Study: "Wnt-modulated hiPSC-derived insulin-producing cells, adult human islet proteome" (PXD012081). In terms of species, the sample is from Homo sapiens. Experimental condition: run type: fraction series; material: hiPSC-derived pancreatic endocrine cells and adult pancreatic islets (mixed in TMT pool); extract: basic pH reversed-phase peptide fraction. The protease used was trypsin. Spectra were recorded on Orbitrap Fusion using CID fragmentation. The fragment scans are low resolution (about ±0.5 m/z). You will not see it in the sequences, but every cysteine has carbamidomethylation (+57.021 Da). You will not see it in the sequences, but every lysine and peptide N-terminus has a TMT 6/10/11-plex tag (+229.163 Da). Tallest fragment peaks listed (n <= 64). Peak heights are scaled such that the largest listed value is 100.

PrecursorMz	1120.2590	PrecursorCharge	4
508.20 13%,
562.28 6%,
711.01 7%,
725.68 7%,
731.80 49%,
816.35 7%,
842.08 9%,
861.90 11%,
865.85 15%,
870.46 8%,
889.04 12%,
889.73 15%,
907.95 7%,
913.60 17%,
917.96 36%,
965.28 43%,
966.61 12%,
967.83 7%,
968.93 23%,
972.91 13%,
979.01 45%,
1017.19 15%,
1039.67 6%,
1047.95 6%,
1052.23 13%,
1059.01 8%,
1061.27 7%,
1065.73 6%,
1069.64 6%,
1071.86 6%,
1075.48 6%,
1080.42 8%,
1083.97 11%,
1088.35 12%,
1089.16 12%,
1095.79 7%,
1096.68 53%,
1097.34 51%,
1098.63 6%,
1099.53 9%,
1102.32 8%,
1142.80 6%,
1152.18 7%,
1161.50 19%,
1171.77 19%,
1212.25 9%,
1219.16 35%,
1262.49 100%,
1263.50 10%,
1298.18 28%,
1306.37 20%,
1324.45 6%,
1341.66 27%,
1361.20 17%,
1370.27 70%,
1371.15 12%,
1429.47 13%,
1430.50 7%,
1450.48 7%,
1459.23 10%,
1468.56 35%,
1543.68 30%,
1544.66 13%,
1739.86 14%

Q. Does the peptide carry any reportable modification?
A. Modifications to report: none.

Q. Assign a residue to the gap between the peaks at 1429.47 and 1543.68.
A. The match is asparagine (N): gap 114.21, residue mass 114.04.

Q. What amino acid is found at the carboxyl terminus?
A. That is lysine (K).

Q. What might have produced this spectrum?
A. DYPTCVSCGCNPVGSASDEPCTGPCVCKENVEGK
Match probability: 0.99

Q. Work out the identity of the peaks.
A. 1262.49 is y18++, 1370.27 is y21++, 1097.34 is y15++, 979.01 is y23+++, 965.28 is b6, 917.96 is y12++, 1219.16 is y17++, 1468.56 is y23++, 1543.68 is b11, 1298.18 is y19++, 1341.66 is y20++, 1161.50 is y16++, 1361.20 is y21-H2O++, 1017.19 is y24+++, 865.85 is y19+++, 1739.86 is b13, 1544.66 is b11 isotope, 1052.23 is b7, 508.20 is b2, 1429.47 is b10, 1459.23 is y23-H2O++, 842.08 is y18+++, 1212.25 is b8, 870.46 is b13++, 1430.50 is b10 isotope, 1324.45 is y32+++, 562.28 is y3